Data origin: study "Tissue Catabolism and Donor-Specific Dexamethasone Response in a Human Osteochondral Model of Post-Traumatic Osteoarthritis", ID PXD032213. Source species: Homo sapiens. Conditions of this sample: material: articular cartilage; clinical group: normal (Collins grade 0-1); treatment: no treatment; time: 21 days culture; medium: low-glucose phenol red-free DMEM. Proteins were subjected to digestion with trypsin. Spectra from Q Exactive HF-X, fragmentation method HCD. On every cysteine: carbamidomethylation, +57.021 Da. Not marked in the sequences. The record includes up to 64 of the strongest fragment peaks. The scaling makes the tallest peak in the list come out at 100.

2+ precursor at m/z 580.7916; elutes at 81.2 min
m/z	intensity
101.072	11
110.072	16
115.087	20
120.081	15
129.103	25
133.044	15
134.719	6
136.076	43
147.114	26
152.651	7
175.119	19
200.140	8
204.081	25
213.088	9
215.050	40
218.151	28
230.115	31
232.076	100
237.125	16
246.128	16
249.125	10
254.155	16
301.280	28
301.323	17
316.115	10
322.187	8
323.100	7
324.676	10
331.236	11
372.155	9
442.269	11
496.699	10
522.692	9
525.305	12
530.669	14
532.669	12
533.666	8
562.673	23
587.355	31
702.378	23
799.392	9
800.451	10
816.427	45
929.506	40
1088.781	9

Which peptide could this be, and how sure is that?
{"ACLNDGAQIAK": 0.99}

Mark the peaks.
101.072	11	imm. Q
110.072	16	none
115.087	20	none
120.081	15	none
129.103	25	y_1-H2O
133.044	15	imm. C(cam)
134.719	6	none
136.076	43	none
147.114	26	y_1
152.651	7	none
175.119	19	none
200.140	8	y_2-H2O
204.081	25	a_2
213.088	9	none
215.050	40	none
218.151	28	y_2
230.115	31	none
232.076	100	b_2
237.125	16	none
246.128	16	none
249.125	10	none
254.155	16	none
301.280	28	none
301.323	17	none
316.115	10	none
322.187	8	none
323.100	7	none
324.676	10	none
331.236	11	y_3
372.155	9	internal DGAQ
442.269	11	y_4-NH3
496.699	10	none
522.692	9	none
525.305	12	none
530.669	14	none
532.669	12	none
533.666	8	none
562.673	23	none
587.355	31	y_6
702.378	23	y_7
799.392	9	y_8-NH3
800.451	10	none
816.427	45	y_8
929.506	40	y_9
1088.781	9	none